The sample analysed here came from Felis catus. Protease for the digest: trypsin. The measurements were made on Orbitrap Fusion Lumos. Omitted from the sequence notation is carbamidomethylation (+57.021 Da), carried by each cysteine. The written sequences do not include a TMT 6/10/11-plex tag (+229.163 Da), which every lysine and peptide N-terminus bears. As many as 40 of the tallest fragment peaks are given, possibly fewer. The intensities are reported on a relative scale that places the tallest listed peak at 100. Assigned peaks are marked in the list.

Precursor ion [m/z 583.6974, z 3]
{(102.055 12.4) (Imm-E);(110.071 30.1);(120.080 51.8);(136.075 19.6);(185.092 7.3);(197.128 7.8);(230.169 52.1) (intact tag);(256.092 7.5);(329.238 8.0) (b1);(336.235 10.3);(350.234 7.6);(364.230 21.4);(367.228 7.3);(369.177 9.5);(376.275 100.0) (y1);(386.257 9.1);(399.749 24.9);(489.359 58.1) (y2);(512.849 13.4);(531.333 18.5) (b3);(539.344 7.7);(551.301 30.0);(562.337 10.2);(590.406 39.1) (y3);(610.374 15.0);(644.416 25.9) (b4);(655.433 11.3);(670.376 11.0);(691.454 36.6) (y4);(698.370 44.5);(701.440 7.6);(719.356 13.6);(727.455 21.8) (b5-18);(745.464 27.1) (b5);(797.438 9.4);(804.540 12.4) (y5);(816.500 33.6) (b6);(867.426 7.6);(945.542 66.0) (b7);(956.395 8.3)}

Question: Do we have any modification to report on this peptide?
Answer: No modification to report.

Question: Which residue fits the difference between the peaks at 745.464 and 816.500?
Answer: Between the peaks lies a gap of 71.036, matching alanine (A), for which the residue mass is 71.037.

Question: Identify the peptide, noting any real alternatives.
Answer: VTTLTAELTTLK (confidence 99%)